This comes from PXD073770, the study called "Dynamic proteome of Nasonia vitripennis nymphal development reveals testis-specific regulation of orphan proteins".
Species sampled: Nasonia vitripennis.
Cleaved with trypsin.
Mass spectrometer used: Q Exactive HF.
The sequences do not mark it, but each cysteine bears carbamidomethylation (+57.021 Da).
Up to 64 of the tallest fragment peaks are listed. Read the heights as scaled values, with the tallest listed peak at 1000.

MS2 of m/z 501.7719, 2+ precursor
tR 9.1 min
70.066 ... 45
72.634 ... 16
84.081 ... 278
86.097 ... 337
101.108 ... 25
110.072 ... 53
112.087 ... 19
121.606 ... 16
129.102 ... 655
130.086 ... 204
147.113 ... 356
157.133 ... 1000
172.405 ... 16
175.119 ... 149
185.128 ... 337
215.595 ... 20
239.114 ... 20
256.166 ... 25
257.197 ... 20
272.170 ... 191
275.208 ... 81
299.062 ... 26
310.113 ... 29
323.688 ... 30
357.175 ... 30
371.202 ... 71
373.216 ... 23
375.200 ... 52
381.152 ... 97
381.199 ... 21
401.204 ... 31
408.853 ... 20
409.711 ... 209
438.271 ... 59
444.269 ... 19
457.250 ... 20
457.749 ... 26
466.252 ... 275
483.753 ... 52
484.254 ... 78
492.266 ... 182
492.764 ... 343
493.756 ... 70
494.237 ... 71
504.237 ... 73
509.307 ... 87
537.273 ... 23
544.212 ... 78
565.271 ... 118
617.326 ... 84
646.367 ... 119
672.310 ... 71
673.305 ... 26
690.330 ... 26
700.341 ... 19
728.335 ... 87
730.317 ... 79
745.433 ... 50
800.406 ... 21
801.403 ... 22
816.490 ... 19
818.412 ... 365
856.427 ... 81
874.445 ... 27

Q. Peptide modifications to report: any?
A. None.

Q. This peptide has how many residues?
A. 9 amino acid residues.

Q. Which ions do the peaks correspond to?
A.
- y1 +K, 147.113
- y2 +K, 275.208
- y3 +Y, 438.271
- y4 +A, 509.307
- y5 +H, 646.367
- y5^2, 323.688
- y6^2 +D, 381.199
- y7 +G, 818.412
- y7^2, 409.711
- y8^2 +L, 466.252
- b2 +AL, 185.128
- b4 +GD, 357.175
- b5 +H, 494.237
- b6 +A, 565.271
- b7 +Y, 728.335
- b8 +K, 856.427
- y1-H2O, 129.102
- y1-NH3, 130.086
- y2-H2O, 257.197
- y7-H2O, 800.406
- y8-H2O^2, 457.250
- a2, 157.133
- a6, 537.273
- a7, 700.341
- precursor-H2O^2, 492.764
- internal GDH, 310.113
- internal GDHA, 381.152
- immonium K-NH3, 84.081
- immonium L/I, 86.097
- immonium K, 101.108
- immonium H, 110.072

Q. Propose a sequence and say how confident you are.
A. ALGDHAYKK
Posterior probability: 99%
Not ruled out: none

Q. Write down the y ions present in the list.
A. y1, y2, y3, y4, y5, y6, y7 and y8.